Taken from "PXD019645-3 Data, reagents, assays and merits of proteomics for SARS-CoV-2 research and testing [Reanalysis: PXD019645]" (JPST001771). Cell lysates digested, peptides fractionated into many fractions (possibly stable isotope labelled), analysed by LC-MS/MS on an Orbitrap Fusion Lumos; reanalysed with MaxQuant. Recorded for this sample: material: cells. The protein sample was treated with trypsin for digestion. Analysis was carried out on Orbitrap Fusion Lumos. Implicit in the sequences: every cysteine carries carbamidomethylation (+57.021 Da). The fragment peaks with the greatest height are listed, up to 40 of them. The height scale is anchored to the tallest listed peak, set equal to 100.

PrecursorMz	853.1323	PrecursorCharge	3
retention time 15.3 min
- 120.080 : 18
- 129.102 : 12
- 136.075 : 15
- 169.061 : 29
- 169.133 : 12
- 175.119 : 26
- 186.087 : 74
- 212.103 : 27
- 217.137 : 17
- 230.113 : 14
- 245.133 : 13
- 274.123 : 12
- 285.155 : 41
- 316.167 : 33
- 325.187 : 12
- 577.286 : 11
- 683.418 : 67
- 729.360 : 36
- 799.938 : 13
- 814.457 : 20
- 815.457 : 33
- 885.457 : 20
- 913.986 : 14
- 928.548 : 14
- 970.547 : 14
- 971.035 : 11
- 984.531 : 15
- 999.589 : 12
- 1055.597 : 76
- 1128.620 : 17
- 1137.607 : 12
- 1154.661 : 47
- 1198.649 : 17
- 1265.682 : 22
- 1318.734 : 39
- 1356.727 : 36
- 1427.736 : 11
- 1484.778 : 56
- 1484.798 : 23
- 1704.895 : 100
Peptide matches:
1) GQVFSVLTQLGASATLVRPPDCIK: good, 90%
Modifications: only the fixed ones
Formula: C113H189N31O34S
Theoretical neutral mass: 2556.3734 Da
Precursor error: +0.7 ppm
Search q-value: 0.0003
Measured neutral mass: 2556.375 Da
Residues whose order the peaks leave open: G1-Q2, F4-V6, T8-L10, G11-A12, S13-A14, T15-L16, P19-K24
Interpreted peaks: 729.360 = y6, 885.457 = y7, 984.531 = y8, 1198.649 = y10, 1356.727 = y12, 1484.798 = y14, 913.986 = y17++, 970.547 = y18++, 186.087 = b2, 285.155 = b3, 129.102 = y1-H2O, 1128.620 = y21-NH3++, 169.061 = b2-NH3, 814.457 = b8-H2O, 1055.597 = b10-H2O, 212.103 = internal TQ-H2O, 230.113 = internal TQ, 274.123 = internal CI, 120.080 = Imm-F